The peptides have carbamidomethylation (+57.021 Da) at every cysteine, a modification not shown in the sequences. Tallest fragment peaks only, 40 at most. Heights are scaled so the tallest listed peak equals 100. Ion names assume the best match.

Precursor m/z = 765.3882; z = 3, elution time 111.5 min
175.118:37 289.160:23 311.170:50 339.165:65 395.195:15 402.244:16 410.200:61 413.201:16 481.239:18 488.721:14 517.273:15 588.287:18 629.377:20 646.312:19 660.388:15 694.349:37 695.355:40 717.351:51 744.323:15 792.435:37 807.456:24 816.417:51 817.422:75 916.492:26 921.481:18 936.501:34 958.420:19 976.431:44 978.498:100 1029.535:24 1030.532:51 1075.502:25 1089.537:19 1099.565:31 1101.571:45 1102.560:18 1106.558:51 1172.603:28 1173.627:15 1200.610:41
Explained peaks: y1 +R at 175.118 | y2 +N at 289.160 | y3 +L at 402.244 | y5 +NL at 629.377 | y6 +Y at 792.435 | y7 +E at 921.481 | y8 +G at 978.498 | y9 +Q at 1106.558 | b9 at 976.431 | b9++ at 488.721 | b10 +V at 1075.502 | y8-NH3++ at 481.239 | y9-NH3 at 1089.537 | b7-H2O at 744.323 | b9-H2O at 958.420
Likeliest peptide: EANKDGFVDVLQGEYNLLNR, 99%
Elemental formula: C100H156N28O34
Theoretical neutral mass: 2293.1339 Da
Bonds covered: 10 of 19
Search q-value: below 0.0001
From protein: IolS (BATR1942_17900, A0ABM5M2W5)
Species: Bacillus atrophaeus
Neutral mass: 2293.143 Da
Order not fixed by the main ion series: E1-D9, N16-L17
Likely interfering peptide: QAGVAANVVAEINDR/2 at m/z 763.90, with y4 at 517.273 | y5 at 646.312 | y6 at 717.351 | y7 at 816.417 | y9 at 1029.535

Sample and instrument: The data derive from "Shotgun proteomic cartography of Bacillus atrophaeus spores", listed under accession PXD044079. This one is from Bacillus atrophaeus ATCC 9372. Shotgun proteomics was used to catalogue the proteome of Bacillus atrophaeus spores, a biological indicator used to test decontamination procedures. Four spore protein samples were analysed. Sample conditions: strain: ATCC 9372; material: spores; extract: SDS-PAGE single band, trypsin digest. Digestion protease: trypsin. Measured on Q Exactive HF.